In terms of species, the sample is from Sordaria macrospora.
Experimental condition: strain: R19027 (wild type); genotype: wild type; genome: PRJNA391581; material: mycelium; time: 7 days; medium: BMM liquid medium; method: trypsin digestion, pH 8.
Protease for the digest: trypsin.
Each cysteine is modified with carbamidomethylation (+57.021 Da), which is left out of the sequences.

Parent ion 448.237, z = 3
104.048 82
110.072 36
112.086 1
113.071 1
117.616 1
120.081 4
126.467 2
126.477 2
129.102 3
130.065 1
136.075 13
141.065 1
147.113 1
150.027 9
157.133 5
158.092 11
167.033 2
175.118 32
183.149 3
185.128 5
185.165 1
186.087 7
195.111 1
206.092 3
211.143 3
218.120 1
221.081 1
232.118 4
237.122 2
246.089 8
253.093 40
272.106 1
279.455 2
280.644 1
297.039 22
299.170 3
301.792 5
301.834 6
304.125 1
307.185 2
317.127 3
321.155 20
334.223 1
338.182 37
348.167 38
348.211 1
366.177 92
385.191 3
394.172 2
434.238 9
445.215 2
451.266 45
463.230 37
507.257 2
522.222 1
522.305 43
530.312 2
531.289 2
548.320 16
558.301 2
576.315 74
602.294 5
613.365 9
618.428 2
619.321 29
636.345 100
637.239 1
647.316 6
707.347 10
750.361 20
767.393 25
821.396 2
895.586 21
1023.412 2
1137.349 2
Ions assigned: H immonium (110.072), R-NH3 immonium (112.086), Y immonium (136.075), int(AL-CO) (157.133), y(1)-NH3 (158.092), y(1) (175.118), int(LP-CO) (183.149), int(AL) (185.128), int(NA) (186.087), int(LP) (211.143), b(4)++ (232.118), int(MN) (246.089), b(2) (253.093), int(NAL) (299.170), int(MNA) (317.127), y(2)-NH3 (321.155), y(2) (338.182), b(3)-H2O (348.167), b(3) (366.177), y(3)-NH3 (434.238), b(4)-H2O (445.215), y(3) (451.266), b(4) (463.230), y(4) (522.305), a(5) (548.320), b(5)-H2O (558.301), b(5) (576.315), y(5)-NH3 (619.321), y(5) (636.345), b(6) (707.347), y(6)-NH3 (750.361), y(6) (767.393), b(7) (821.396)
Peptide: HDLPLMNALYR
Estimated confidence: very high
Explained intensity: 78%; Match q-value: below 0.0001; Stretches of unproven order: H1-D2